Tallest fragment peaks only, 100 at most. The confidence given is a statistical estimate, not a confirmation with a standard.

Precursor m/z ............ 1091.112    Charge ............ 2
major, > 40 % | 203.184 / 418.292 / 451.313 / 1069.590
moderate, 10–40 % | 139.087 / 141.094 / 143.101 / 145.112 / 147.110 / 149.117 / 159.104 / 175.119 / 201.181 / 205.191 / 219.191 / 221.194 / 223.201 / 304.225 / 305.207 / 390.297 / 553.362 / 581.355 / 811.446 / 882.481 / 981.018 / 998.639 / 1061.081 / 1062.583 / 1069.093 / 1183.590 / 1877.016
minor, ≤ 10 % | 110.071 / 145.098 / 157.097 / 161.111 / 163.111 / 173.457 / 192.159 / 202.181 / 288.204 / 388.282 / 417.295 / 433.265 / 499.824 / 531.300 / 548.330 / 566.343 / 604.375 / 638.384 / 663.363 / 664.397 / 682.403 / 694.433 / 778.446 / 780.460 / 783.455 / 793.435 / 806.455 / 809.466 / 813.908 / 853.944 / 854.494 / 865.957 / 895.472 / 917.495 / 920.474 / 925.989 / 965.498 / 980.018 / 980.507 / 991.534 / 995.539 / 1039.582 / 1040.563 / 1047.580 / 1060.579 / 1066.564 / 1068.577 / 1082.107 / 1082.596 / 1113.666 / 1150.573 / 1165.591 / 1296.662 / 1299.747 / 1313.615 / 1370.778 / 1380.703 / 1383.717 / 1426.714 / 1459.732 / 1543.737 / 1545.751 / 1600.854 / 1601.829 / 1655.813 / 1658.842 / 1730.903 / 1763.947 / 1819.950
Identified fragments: 451.31 -> y(1) +K[iTRAQ8plex] | 566.34 -> y(2) +D | 998.64 -> y(3) +K[iTRAQ8plex] | 1113.67 -> y(4) +D | 1299.75 -> y(5) +W | 1370.78 -> y(6) +A | 1600.85 -> y(8) +TE | 1763.95 -> y(9) +Y | 418.29 -> b(1) +[iTRAQ8plex]-L | 581.36 -> b(2) +Y | 682.40 -> b(3) +T | 811.45 -> b(4) +E | 882.48 -> b(5) +A | 1068.58 -> b(6) +W | 1183.59 -> b(7) +D | 1730.90 -> b(9) +K[iTRAQ8plex]D | 865.96 -> b(9)^2+ | 548.33 -> y(2)-18 | 664.40 -> b(3)-18 | 793.44 -> b(4)-18 | 1165.59 -> b(7)-18 | 390.30 -> a(1) | 553.36 -> a(2) | 783.46 -> a(4) | 1040.56 -> a(6) | 1082.11 -> parent-18^2+ | 1082.60 -> parent-17^2+
First choice: [iTRAQ8plex]-LYTEAWDK[iTRAQ8plex]DK[iTRAQ8plex]
Estimated probability: 0.99
Not ruled out: n/a
Modified residues: an iTRAQ 8-plex tag on the N-terminus, an iTRAQ 8-plex tag on K8 and an iTRAQ 8-plex tag on K10; Elemental formula: C79[13C]21H157N22[15N]3O28; Intensity explained: 34%; Bond coverage: 9 of 9; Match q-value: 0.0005; Residues the ladder does not order: none

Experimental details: This sample is of Sus scrofa domesticus origin. The sample: run type: fraction series; strain: Duroc x Landrace x Large White crossbred; material: longissimus dorsi skeletal muscle; multiplexed diets: control (1.31% lysine), lysine deficiency (0.83% lysine), lysine rescue, pooled reference; fraction: 10. Proteins were subjected to digestion with trypsin. Instrument used: Orbitrap Fusion. Fragmentation used: HCD.